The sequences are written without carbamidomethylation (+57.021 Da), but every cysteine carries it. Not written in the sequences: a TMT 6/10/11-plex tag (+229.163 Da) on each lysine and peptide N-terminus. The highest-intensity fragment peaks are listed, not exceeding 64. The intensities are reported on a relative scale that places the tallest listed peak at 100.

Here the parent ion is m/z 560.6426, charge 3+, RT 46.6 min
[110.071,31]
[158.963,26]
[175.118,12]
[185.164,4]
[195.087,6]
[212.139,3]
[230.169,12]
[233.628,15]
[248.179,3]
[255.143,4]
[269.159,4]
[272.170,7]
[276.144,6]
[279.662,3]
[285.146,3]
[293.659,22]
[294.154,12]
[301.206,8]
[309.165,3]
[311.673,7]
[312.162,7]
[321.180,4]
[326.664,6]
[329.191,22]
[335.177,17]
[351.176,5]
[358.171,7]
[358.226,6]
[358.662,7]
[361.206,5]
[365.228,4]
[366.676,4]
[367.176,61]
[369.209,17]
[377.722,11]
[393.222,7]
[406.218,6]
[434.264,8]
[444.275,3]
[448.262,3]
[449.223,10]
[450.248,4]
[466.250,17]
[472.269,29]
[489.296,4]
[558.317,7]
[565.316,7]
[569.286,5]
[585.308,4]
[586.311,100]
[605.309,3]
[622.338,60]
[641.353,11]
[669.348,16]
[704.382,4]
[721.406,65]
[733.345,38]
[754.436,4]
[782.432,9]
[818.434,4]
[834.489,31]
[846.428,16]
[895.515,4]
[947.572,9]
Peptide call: AGNNM[Oxidation]LLVGVHGPR, 0.99
Theoretical neutral mass: 1678.9140 Da; Mass error: -4.8 ppm; Intensity explained: 70%; Cleavages seen: 13 of 13; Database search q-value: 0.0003; Protein's organism: Mus musculus; Neutral mass: 1678.906 Da
Explained peaks:
[110.071,31] H immonium
[158.963,26] n/a
[175.118,12] y1
[185.164,4] n/a
[195.087,6] int(HG)
[212.139,3] n/a
[230.169,12] whole tag
[233.628,15] y4^2+
[248.179,3] n/a
[255.143,4] y2-NH3
[269.159,4] n/a
[272.170,7] y2
[276.144,6] n/a
[279.662,3] n/a
[285.146,3] n/a
[293.659,22] n/a
[294.154,12] int(GVH)
[301.206,8] b1
[309.165,3] n/a
[311.673,7] y6^2+
[312.162,7] y3-NH3
[321.180,4] n/a
[326.664,6] n/a
[329.191,22] y3
[335.177,17] n/a
[351.176,5] int(GVHG)
[358.171,7] n/a
[358.226,6] b2
[358.662,7] n/a
[361.206,5] y7^2+
[365.228,4] n/a
[366.676,4] n/a
[367.176,61] n/a
[369.209,17] n/a
[377.722,11] n/a
[393.222,7] int(VGVH)
[406.218,6] n/a
[434.264,8] n/a
[444.275,3] a3
[448.262,3] n/a
[449.223,10] y4-NH3
[450.248,4] n/a
[466.250,17] y4
[472.269,29] b3
[489.296,4] n/a
[558.317,7] a4
[565.316,7] y5
[569.286,5] b4-NH3
[585.308,4] n/a
[586.311,100] b4
[605.309,3] y6-NH3
[622.338,60] y6
[641.353,11] n/a
[669.348,16] b5-CH4SO
[704.382,4] y7-NH3
[721.406,65] y7
[733.345,38] b5
[754.436,4] n/a
[782.432,9] b6-CH4SO
[818.434,4] a6
[834.489,31] y8
[846.428,16] b6
[895.515,4] b7-CH4SO
[947.572,9] y9

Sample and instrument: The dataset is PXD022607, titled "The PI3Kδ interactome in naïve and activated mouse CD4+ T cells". The sample is from Mus musculus. Recorded for this sample: material: CD4+ T cell blasts; extract: streptavidin affinity purification; mixed: p110δ-AviTag vs control pull-down, unstimulated vs TCR-stimulated. Cleavage enzyme: trypsin. Acquired on Q Exactive Plus with HCD.